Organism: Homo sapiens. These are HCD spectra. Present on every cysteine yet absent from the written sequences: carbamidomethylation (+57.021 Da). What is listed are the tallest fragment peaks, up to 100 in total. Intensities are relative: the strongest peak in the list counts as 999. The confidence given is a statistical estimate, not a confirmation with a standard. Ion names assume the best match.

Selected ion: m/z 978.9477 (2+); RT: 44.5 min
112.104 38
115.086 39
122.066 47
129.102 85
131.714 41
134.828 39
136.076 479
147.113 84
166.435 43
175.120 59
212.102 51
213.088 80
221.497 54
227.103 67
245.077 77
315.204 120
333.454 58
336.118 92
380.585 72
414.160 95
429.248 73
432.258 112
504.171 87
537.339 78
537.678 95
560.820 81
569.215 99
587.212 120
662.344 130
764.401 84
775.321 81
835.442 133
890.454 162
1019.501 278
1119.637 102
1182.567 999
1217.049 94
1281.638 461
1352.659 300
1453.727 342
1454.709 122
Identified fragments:
ion	m/z
y1 +R	175.120
y3 +KE	432.258
y5 +TE	662.344
y7 +LD	890.454
y8 +E	1019.501
y9 +Y	1182.567
y10 +V	1281.638
y11 +A	1352.659
y12 +T	1453.727
b2 +ED	245.077
b5 +MGA	504.171
b8 +TAV	775.321
b6-H2O	587.212
imm Y	136.076
Best hit: EDMGATAVYELDTEKER
Match probability: 0.99
Not ruled out: none in contention
Formula: C81H129N21O33S; Mass error: +1.3 ppm; Bond coverage: 10 of 16; Protein: E3 ubiquitin-protein ligase RNF113A (RNF113A, O15541); Location: 112-128